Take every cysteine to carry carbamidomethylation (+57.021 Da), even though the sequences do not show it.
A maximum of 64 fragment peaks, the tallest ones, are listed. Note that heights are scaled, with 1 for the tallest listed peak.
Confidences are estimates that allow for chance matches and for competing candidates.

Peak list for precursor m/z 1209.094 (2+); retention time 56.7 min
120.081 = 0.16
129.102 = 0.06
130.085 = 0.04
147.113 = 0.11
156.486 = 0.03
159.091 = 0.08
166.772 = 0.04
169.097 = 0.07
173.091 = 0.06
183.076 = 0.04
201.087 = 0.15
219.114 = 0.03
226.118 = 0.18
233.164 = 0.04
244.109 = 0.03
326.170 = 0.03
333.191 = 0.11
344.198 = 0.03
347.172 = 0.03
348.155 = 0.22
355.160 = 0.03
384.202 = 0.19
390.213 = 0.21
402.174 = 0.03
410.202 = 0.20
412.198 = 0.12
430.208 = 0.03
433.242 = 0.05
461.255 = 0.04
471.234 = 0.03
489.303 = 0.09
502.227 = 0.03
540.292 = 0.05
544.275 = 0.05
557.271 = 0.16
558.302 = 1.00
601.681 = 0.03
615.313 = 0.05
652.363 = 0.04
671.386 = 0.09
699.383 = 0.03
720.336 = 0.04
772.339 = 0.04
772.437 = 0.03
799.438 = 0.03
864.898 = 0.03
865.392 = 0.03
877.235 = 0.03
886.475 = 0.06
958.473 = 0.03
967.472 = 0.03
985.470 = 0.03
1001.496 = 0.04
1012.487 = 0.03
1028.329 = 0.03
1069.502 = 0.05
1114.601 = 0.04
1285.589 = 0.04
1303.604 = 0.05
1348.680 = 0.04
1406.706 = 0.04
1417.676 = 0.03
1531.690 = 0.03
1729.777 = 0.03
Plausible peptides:
  Q[Deamidated]AFITAQNHGYALDNTLPAGWK	95%
Formula: C110H161N29O33
Calculated monoisotopic mass: 2416.1812 Da
Intensity explained: 68%
Bonds covered: 13 of 21
From protein: Carbamoyl-phosphate synthase [ammonia], mitochondrial (CPS1, P31327)
Position in protein: 329-350
Protein's organism: Homo sapiens
Observed mass: 2416.173 Da
Interpreted peaks:
* 120.081 = imm. F
* 129.102 = y1-H2O
* 130.085 = y1-NH3
* 147.113 = y1
* 159.091 = imm. W
* 169.097 = internal-PA
* 173.091 = a2
* 183.076 = b2-H2O
* 201.087 = b2
* 219.114 = internal-AF
* 226.118 = internal-PAG
* 244.109 = internal-GW
* 333.191 = y2
* 348.155 = b3
* 390.213 = y3
* 412.198 = internal-PAGW
* 433.242 = internal-AFIT
* 544.275 = b5-H2O
* 558.302 = y5
* 615.313 = b6-H2O
* 671.386 = y6
* 772.437 = y7
* 864.898 = b16-H2O++
* 865.392 = b16-NH3++
* 886.475 = y8
* 1001.496 = y9
* 1012.487 = b9
* 1069.502 = b10
* 1285.589 = b12-H2O
* 1303.604 = b12
* 1348.680 = y12
* 1729.777 = b16-NH3

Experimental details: Organism(s): Homo sapiens. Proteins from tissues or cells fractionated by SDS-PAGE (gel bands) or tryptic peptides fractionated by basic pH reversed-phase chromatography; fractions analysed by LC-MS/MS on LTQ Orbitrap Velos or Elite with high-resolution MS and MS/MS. Sample conditions: clinical group: histologically normal; time: adult; material: liver; extract: basic reversed-phase peptide fractionation; method: basic reversed-phase fractionation, LTQ Orbitrap Velos; fraction: 20. The sample was digested using trypsin. These are HCD spectra.